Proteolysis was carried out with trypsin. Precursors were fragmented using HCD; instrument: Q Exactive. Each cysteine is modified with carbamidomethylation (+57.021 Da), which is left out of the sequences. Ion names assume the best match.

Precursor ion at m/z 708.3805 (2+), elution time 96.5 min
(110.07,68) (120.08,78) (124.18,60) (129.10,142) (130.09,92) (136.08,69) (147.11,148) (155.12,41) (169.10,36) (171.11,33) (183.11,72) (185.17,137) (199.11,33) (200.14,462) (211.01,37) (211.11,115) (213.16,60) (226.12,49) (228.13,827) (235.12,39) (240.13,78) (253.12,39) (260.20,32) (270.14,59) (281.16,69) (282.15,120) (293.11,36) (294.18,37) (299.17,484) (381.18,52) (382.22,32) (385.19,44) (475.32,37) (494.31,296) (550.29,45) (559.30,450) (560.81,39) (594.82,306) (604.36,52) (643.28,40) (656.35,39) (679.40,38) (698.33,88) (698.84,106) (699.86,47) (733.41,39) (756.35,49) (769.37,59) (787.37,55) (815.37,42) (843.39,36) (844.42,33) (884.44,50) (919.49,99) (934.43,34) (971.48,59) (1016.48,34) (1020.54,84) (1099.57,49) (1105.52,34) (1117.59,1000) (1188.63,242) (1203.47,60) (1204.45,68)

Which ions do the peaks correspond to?
147.11 y1
475.32 y4
604.36 y5
733.41 y6
919.49 y7
1020.54 y8
1117.59 y9
559.30 y9++
1188.63 y10
594.82 y10++
228.13 b2
299.17 b3
129.10 y1-H2O
130.09 y1-NH3
550.29 y9-H2O++
211.11 b2-NH3
281.16 b3-H2O
282.15 b3-NH3
200.14 a2
169.10 int AP
171.11 int PT-CO
199.11 int PT
270.14 int APT
385.19 int PTW
643.28 int PTWEE
756.35 int PTWEEL

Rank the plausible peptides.
1. NLAPTWEELSKK	very high, 99%